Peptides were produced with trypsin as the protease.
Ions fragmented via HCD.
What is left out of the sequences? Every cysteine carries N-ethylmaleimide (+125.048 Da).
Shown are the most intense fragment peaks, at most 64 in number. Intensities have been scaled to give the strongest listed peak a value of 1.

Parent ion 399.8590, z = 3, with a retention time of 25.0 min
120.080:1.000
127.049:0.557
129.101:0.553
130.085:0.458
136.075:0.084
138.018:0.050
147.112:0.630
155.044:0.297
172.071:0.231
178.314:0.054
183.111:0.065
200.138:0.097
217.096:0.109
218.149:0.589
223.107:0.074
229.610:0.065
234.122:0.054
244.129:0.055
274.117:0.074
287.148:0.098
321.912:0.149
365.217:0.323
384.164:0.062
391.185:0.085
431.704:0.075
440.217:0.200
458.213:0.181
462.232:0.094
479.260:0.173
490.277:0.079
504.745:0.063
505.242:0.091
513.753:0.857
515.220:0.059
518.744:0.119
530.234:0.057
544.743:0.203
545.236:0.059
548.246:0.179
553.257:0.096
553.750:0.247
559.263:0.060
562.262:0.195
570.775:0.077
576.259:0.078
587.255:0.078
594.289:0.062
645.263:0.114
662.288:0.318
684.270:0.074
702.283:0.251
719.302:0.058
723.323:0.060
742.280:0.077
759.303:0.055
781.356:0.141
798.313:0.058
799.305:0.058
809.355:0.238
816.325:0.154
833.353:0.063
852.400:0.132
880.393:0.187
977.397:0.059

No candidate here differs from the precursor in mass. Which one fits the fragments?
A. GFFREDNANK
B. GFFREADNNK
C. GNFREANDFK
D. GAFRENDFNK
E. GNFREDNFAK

E, sequence GNFREDNFAK. Series b and y, matched ions: 2 for A, 2 for B, 7 for C, 2 for D and 13 for E.

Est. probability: 99%
Matched peaks: immonium F 120.080; y1-H2O+ 129.101; y1-NH3+ 130.085; y1+ 147.112; b2-NH3+ 155.044; b2+ 172.071; y3++ 183.111; y2-H2O+ 200.138; y2+ 218.149; b4-NH3++ 229.610; y3+ 365.217; y7-NH3++ 431.704; y7++ 440.217; b4-NH3+ 458.213; y4-NH3+ 462.232; y4+ 479.260; y8-H2O++ 504.745; y8-NH3++ 505.242; y8++ 513.753; internal-REDN 515.220; internal-FRED 548.246; y9-NH3++ 562.262; y9++ 570.775; b5-NH3+ 587.255; y5+ 594.289; b6-NH3+ 702.283; b6+ 719.302; y6+ 723.323; b7-NH3+ 816.325; b7+ 833.353